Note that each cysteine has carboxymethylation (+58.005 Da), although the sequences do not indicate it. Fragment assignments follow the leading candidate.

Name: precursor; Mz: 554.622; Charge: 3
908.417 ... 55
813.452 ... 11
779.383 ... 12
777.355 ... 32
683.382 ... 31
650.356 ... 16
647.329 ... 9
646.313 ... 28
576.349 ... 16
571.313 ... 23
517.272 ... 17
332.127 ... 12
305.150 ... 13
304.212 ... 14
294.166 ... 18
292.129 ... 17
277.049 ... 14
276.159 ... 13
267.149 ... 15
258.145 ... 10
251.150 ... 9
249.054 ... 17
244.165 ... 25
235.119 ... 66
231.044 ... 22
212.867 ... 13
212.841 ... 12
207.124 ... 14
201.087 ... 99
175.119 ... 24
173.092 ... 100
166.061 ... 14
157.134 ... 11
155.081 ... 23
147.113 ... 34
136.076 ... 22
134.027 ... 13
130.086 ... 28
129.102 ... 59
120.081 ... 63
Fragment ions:
147.11,y1
276.16,y2
576.35,y10(2+)
277.05,b2
129.10,y1-H2O
130.09,y1-NH3
258.15,y2-H2O
332.13,b6-H2O(2+)
134.03,a1
249.05,a2
Peptide call: CDPHIGLLHR[Dimethyl]GTEK, probability 35%

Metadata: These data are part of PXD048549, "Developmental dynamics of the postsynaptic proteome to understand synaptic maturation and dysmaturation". Organisms in this study: Callithrix jacchus and Mus musculus. Experimental condition: health: normal; time: adult; extract: postsynaptic density fraction. The enzyme used for digestion was trypsin. The instrument in this experiment was Q Exactive HF-X; ions were fragmented by HCD.